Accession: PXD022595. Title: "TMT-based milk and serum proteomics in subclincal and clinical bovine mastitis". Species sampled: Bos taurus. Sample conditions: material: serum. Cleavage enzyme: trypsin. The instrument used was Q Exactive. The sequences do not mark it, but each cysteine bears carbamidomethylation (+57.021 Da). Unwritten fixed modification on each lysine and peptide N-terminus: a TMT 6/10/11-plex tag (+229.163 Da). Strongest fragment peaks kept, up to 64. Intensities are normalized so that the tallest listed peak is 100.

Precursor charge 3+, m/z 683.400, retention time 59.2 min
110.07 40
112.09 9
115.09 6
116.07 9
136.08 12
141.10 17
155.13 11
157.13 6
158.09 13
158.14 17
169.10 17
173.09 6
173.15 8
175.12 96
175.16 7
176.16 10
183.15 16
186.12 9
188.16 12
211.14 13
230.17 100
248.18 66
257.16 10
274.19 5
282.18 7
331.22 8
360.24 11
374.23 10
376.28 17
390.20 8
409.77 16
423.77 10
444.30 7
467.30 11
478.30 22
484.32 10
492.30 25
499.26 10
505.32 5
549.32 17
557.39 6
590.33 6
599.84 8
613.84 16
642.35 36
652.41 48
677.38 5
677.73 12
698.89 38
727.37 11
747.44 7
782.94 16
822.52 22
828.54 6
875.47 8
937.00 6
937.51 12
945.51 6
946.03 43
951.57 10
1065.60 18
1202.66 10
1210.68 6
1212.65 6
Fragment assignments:
175.12: y1 +R
274.19: y2 +V
484.32: y4 +PI
652.41: y6 +PA
822.52: y8 +GL
951.57: y9 +E
1065.60: y10 +N
1202.66: y11 +H
390.20: b1 +C
374.23: b2(2+) +K
423.77: b3(2+) +V
492.30: b4(2+) +H
549.32: b5(2+) +N
613.84: b6(2+) +E
642.35: b7(2+) +G
698.89: b8(2+) +L
782.94: b10(2+) +PA
158.09: y1-17
257.16: y2-17
467.30: y4-17
677.73: precursor-17(3+)
141.10: internal PA-28
169.10: internal PA
183.15: internal LP-28
211.14: internal LP
282.18: internal LPA
478.30: internal PAPIV
110.07: imm H
112.09: imm R-17
230.17: tag ion
Plausible peptides:
1) CKVHNEGLPAPIVR: 99%
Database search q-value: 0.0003 | Protein's organism: Bos taurus